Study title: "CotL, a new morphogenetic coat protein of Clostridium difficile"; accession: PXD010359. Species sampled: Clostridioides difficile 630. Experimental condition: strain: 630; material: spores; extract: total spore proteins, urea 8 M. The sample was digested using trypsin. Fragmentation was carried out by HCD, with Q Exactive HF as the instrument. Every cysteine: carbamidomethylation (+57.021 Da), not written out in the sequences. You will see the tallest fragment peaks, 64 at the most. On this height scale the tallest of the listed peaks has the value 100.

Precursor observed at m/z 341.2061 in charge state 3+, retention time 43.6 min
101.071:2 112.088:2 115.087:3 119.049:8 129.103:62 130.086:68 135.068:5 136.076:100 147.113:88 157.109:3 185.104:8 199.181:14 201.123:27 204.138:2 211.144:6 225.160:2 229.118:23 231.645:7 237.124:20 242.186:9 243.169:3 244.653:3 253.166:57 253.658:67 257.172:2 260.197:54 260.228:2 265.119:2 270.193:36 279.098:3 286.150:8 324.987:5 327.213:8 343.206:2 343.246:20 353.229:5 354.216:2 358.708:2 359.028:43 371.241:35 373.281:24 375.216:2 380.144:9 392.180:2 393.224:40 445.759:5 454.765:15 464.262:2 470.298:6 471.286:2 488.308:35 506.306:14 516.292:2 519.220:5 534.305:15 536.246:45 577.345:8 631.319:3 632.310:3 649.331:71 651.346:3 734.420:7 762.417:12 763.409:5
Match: IRTYDLLK
How sure: firm
Also possible: -
PTMs: none; Explained intensity: 77%; Cleavages seen: 7 of 7; Protein: Pyruvate carboxylase (pycA, Q18CA4); Location: 550-557; Order taken from the database: none
Identified fragments:
101.071 2 ?
112.088 2 imm(R-NH3)
115.087 3 ?
119.049 8 ?
129.103 62 y1-H2O
130.086 68 y1-NH3
135.068 5 ?
136.076 100 imm(Y)
147.113 88 y1
157.109 3 ?
185.104 8 ?
199.181 14 ?
201.123 27 DL-CO internal
204.138 2 ?
211.144 6 ?
225.160 2 ?
229.118 23 DL internal
231.645 7 ?
237.124 20 TY-CO internal
242.186 9 y2-H2O
243.169 3 y2-NH3
244.653 3 ?
253.166 57 b2-NH3
253.658 67 ?
257.172 2 ?
260.197 54 y2
260.228 2 ?
265.119 2 TY internal
270.193 36 b2
279.098 3 YD internal
286.150 8 ?
324.987 5 ?
327.213 8 ?
343.206 2 ?
343.246 20 a3
353.229 5 b3-H2O
354.216 2 b3-NH3
358.708 2 ?
359.028 43 ?
371.241 35 b3
373.281 24 y3
375.216 2 ?
380.144 9 TYD internal
392.180 2 YDL internal
393.224 40 ?
445.759 5 y7-H2O^2
454.765 15 y7^2
464.262 2 ?
470.298 6 y4-H2O
471.286 2 y4-NH3
488.308 35 y4
506.306 14 a4
516.292 2 b4-H2O
519.220 5 ?
534.305 15 b4
536.246 45 RTYD internal
577.345 8 ?
631.319 3 b5-H2O
632.310 3 b5-NH3
649.331 71 b5
651.346 3 ?
734.420 7 a6
762.417 12 b6
763.409 5 ?